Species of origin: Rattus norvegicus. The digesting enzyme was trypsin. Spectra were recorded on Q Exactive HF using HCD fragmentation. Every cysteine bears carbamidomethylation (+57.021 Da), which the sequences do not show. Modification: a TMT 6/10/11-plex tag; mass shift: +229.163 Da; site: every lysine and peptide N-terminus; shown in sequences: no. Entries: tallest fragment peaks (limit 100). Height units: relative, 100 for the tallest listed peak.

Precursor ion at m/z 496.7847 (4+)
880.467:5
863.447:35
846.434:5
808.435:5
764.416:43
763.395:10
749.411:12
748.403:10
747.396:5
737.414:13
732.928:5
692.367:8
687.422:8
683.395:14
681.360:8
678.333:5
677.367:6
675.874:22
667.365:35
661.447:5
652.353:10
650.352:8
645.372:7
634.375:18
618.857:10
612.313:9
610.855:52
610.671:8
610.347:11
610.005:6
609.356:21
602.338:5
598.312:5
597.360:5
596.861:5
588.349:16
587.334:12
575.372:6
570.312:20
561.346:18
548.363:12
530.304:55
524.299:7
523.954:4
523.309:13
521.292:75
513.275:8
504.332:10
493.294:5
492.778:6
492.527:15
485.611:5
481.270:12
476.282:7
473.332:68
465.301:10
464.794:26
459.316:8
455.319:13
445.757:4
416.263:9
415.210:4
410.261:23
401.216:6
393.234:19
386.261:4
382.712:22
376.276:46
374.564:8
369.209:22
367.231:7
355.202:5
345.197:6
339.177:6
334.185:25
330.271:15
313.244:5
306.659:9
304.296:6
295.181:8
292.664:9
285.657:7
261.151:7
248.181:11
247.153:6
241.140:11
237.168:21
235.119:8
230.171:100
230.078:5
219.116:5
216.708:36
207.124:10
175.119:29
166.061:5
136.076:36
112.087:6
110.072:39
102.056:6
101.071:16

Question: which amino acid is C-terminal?
Arginine, i.e. R.

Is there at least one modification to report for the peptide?
No reportable modification.

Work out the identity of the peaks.
101.071 is immonium Q | 110.072 is immonium H | 112.087 is immonium R-NH3 | 136.076 is immonium Y | 175.119 is y1 | 207.124 is int PH-CO | 230.078 is int ND | 230.171 is tag ion | 235.119 is int PH | 334.185 is y5(2+) | 374.564 is y7(3+) | 382.712 is y6(2+) | 393.234 is b1 | 416.263 is y3 | 455.319 is int KP | 485.611 is b8(3+) | 492.527 is prec-NH3(4+) | 492.778 is prec-NH3(4+) iso1 | 493.294 is a2 | 513.275 is y4-NH3 | 521.292 is b2 | 530.304 is y4 | 561.346 is y7(2+) | 587.334 is int NDK | 602.338 is b6-NH3(2+) | 610.347 is y8-NH3(2+) | 610.855 is b6(2+) | 618.857 is y8(2+) | 634.375 is b3 | 667.365 is y5 | 675.874 is y9(2+) | 747.396 is y6-NH3 | 764.416 is y6 | 863.447 is b5

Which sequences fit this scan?
YQINDKPHNQIR (prob. 99%)

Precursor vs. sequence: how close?
Against the calculated m/z of 496.7837, the error is +2.1 ppm.

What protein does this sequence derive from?
Mitochondrial ribosomal protein S30 (Mrps30, A0A8I6AUY4), residues 223 to 234.

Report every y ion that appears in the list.
y1, y3, y4, y5, y6, y7, y8 and y9.

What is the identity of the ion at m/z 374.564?
m/z 374.564 is y7(3+): the last 7 residues (KPHNQIR), charge 3+.